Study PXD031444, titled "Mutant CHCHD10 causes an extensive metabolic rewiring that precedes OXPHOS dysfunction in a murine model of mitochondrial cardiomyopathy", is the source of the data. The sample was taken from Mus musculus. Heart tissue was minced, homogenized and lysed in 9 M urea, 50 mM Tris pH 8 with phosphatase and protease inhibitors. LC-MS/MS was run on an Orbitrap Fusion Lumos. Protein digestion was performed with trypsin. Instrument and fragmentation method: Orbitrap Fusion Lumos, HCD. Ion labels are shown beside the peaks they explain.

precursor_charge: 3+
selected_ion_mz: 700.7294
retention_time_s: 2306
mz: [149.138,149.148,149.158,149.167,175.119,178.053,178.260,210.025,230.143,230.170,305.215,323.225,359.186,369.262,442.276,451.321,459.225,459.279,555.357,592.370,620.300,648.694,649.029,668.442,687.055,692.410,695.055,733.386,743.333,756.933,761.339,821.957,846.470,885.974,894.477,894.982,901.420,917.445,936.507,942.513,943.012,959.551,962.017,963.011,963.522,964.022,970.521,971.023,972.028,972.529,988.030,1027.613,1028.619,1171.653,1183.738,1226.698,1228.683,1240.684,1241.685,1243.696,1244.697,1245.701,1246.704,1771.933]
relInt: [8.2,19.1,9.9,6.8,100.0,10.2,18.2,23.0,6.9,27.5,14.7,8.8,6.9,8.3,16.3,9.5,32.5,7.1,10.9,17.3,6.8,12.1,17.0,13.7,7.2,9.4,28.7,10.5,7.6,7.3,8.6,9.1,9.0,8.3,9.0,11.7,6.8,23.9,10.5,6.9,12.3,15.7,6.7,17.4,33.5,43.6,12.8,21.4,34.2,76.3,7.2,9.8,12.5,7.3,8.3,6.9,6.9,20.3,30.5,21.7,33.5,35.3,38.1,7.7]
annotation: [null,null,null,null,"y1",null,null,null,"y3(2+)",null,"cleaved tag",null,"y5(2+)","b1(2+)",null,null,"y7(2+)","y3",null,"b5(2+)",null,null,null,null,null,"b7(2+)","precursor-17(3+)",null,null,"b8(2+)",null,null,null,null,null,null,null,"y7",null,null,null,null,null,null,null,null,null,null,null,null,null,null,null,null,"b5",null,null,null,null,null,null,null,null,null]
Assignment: (tmtpro)-K(tmtpro)LFADAEEEQRR (confidence 99%)
Chemical formula: C79[13C]14H152N22[15N]4O28; Precursor error: +2.1 ppm; Intensity explained: 25%; Bond coverage: 6 of 11; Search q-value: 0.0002; Precursor neutral mass: 2099.166 Da; Residues the ladder does not order: L2-D5, A6-E7, Q10-R11